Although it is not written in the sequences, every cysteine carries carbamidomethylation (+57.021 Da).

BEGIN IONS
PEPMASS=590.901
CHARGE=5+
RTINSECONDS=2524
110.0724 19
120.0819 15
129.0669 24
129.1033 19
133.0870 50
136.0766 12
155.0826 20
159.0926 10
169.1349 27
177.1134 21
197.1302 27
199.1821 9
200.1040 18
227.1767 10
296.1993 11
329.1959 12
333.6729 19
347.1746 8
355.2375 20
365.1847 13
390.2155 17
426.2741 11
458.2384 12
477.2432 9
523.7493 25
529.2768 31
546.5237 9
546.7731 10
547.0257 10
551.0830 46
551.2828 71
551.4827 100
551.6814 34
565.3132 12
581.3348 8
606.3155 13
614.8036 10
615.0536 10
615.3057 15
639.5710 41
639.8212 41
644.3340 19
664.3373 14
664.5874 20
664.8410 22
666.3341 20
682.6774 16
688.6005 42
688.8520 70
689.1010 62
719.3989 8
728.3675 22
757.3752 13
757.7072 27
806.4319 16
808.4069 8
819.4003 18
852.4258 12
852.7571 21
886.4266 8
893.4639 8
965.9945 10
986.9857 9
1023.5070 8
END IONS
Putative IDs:
* AGAPVVWSHN[+0.9840]GRPVQEGEGLELHAEGPR - 95%
Modifications: deamidation on N10
Formula: C128H196N40O41
Explained intensity: 45%
Source protein: Obscurin-like protein 1 (OBSL1, O75147)
Residues: 1200-1227
Taxon: Homo sapiens
Precursor neutral mass: 2949.469 Da
Order not shown by the fragments: A1-G2, P4-V5, G11-E21, G26-R28
Annotation: {"immonium H": 110.0724, "b2": 129.0669, "immonium W": 159.0926, "b3": 200.1040, "internal PVV": 296.1993, "y3": 329.1959, "y6^2": 333.6729, "y7^2": 390.2155, "y4": 458.2384, "y5": 529.2768, "y25^5": 551.0830, "y25^5 13C": 551.2828, "y25^5 13C2": 551.4827, "y25^5 13C3": 551.6814, "y18^3": 644.3340, "y6": 666.3341, "y19^3": 682.6774, "y20^3": 728.3675, "y21^3": 757.3752, "y21^3 13C": 757.7072, "y22^3": 819.4003, "y23^3": 852.4258, "y23^3 13C": 852.7571, "y18^2": 965.9945, "y19^2": 1023.5070}

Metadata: Source organism: Homo sapiens. The digesting enzyme was trypsin. Fragmentation type: HCD.